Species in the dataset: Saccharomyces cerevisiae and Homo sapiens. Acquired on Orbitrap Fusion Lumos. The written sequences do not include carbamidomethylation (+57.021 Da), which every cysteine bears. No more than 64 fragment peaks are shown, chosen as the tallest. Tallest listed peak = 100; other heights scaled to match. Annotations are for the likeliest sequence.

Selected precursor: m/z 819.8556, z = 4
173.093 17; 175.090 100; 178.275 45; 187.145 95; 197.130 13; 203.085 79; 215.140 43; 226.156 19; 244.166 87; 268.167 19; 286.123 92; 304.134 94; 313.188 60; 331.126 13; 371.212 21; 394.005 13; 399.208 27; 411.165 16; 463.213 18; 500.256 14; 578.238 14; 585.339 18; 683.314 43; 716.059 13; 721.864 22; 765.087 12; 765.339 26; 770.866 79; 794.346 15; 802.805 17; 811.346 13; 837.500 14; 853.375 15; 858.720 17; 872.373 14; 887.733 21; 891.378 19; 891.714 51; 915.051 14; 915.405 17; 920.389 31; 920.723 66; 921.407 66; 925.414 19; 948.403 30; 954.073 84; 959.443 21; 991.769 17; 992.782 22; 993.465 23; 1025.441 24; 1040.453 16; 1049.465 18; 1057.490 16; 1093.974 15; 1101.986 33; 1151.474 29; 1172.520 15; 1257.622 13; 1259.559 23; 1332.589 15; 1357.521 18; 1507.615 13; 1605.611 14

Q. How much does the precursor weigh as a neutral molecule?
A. With 1.00728 as the proton mass, (m/z − 1.00728) × 4 = 3275.393 Da.

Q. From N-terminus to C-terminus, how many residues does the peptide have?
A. A total of 30 residues.

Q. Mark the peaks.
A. 244.166 y2; 411.165 y3; 683.314 y6; 925.414 y8; 463.213 y8 2+; 1040.453 y9; 578.238 y10 2+; 1357.521 y12; 802.805 y14 2+; 853.375 y22 3+; 872.373 y23 3+; 891.378 y24 3+; 920.389 y25 3+; 954.073 y26 3+; 991.769 y27 3+; 1025.441 y28 3+; 203.085 b2; 304.134 b3; 226.156 y2-H2O; 313.188 y3-H3PO4; 585.339 y6-H3PO4; 794.346 y7-NH3; 1057.490 y10-H3PO4; 1172.520 y11-H3PO4; 1259.559 y12-H3PO4; 1101.986 y20-H3PO4 2+; 286.123 b3-H2O; 399.208 b4-H2O; 500.256 b5-H2O; 959.443 b10-NH3; 175.090 a2; 173.093 internal-AT; 187.145 internal-TL-CO; 197.130 internal-TL-H2O; 215.140 internal-TL; 331.126 internal-SGGE; 891.714 y24 3+ isotope; 920.723 y25 3+ isotope

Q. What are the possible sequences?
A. MATLTSGGEKPNKDLESCSDDDNQGSKS(+79.97)PK
Estimated probability: 99%

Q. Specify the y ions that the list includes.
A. y2, y3, y6, y8, y9, y10, y12, y14, y22, y23, y24, y25, y26, y27 and y28.

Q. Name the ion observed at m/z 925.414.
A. At m/z 925.414 the ion is y8, which denotes the last 8 residues (NQGSKSPK), charge 1+.

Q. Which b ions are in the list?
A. b2 and b3.

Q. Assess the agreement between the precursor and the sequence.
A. The theoretical m/z is 819.8563, which gives an error of -0.8 ppm.